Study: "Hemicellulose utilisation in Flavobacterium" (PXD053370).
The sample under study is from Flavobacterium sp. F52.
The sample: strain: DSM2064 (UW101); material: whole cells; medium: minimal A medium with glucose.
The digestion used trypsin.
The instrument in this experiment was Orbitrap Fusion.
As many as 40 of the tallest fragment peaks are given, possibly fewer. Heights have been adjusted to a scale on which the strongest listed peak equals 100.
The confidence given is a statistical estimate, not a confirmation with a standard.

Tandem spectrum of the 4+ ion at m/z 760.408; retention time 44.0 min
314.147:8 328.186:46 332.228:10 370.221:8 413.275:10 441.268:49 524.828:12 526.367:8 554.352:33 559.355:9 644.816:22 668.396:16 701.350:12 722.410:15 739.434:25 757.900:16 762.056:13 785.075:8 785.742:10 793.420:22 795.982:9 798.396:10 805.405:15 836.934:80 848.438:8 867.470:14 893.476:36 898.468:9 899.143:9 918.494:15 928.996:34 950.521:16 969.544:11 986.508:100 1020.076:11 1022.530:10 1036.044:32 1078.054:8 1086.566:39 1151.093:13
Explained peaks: 332.228 -> y3, 559.355 -> y5, 1022.530 -> y9, 644.816 -> y11^2, 757.900 -> y13^2, 793.420 -> y14^2, 836.934 -> y15^2, 893.476 -> y16^2, 928.996 -> y17^2, 986.508 -> y18^2, 1036.044 -> y19^2, 1086.566 -> y20^2, 328.186 -> b3, 441.268 -> b4, 554.352 -> b5, 668.396 -> b6, 739.434 -> b7, 1078.054 -> y20-NH3^2, 950.521 -> b9-H2O, 413.275 -> a4, 314.147 -> internal NAQ
Candidate: LDVLLNAQTVDALSALIHEDNAYNIGKK, probability 99%
Modifications: none | Formula: C134H220N36O44 | Theoretical neutral mass: 3037.6084 Da | Explained intensity: 75% | Source protein: Elongation factor 4 (lepA, A0A444W0P5) | Protein positions: 485-512 | Stretches of unproven order: L1-V3, H18-E19, D20-Y23, N24-I25, G26-K28